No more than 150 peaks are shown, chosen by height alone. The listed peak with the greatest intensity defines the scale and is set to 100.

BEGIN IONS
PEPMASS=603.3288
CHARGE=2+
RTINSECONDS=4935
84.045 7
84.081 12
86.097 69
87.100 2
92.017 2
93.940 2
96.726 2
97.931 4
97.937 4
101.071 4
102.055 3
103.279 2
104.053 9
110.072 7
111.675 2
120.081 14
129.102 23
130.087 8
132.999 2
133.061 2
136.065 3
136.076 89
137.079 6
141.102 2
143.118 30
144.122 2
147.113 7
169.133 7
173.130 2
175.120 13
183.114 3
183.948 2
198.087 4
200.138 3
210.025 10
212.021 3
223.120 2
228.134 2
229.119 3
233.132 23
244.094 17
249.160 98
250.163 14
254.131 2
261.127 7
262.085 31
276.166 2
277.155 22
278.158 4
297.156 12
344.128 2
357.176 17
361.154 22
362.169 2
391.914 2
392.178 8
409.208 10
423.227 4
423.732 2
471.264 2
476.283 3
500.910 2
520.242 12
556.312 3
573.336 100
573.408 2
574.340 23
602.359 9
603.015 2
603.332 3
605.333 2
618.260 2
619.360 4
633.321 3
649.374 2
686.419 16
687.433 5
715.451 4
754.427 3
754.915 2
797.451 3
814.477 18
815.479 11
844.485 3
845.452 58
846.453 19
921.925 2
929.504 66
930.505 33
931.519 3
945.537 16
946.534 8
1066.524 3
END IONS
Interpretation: YIDQLPSLTR
Estimated confidence: 99%
Formula: C54H88N14O17 | Mass error: -1.8 ppm | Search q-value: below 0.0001 | Protein match: Tr-type G domain-containing protein (NEMVEDRAFT_v1g85083, A7RKR5) | Neutral mass: 1204.643 Da
Interpreted peaks:
- 175.120: y1
- 276.166: y2
- 476.283: y4
- 573.336: y5
- 686.419: y6
- 814.477: y7
- 929.504: y8
- 277.155: b2
- 392.178: b3
- 520.242: b4
- 633.321: b5
- 556.312: y5-NH3
- 797.451: y7-NH3
- 249.160: a2
- 605.333: a5
- 603.332: p^2+
- 229.119: internal ID
- 244.094: internal DQ
- 357.176: internal IDQ
- 84.045: immonium Q-NH3
- 86.097: immonium L/I
- 101.071: immonium Q
- 136.076: immonium Y
- 87.100: immonium L/I iso1
- 137.079: immonium Y iso1
- 250.163: a2 iso1
- 278.158: b2 iso1
- 574.340: y5 iso1
- 815.479: y7 iso1
- 930.505: y8 iso1

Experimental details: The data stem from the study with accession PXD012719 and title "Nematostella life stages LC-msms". Organism of origin: Nematostella vectensis. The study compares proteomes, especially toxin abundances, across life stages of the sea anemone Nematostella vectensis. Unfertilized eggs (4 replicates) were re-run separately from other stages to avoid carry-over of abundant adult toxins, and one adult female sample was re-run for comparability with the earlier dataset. Digestion enzyme: trypsin. Spectra were recorded on Q Exactive using HCD fragmentation.